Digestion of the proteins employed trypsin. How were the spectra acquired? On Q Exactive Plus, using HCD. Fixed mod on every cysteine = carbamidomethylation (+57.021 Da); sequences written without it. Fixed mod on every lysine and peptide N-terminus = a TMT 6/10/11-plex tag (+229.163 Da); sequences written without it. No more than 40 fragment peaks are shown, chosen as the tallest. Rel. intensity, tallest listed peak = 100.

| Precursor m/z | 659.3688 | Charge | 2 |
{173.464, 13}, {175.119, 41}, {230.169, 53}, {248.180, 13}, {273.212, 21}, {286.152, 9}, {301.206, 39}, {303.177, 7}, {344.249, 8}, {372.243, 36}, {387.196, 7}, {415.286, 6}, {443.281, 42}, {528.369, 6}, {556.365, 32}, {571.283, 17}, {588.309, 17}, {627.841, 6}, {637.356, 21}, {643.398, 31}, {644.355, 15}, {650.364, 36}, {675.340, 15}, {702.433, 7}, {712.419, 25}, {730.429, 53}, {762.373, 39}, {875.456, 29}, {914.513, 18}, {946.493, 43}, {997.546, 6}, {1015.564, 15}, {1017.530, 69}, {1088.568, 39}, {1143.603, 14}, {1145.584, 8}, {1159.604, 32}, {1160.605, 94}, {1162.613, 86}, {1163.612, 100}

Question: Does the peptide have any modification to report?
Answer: The answer is no.

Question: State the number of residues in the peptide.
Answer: 11 residues.

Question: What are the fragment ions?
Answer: {"y1": 175.119, "y2": 303.177, "y5": 588.309, "y6": 675.340, "y7": 762.373, "y8": 875.456, "y9": 946.493, "y10": 1017.530, "b1": 301.206, "b2": 372.243, "b3": 443.281, "b4": 556.365, "b5": 643.398, "b6": 730.429, "b8": 914.513, "b9": 1015.564, "y2-NH3": 286.152, "y3-NH3": 387.196, "y5-NH3": 571.283, "b6-H2O": 712.419, "b9-H2O": 997.546, "a1": 273.212, "a2": 344.249, "a3": 415.286, "a4": 528.369, "a6": 702.433, "precursor-H2O++": 650.364, "cleaved tag": 230.169}

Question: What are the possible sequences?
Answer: AAALSSPSTQR
Conf.: very high

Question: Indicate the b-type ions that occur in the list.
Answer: b1, b2, b3, b4, b5, b6, b8 and b9.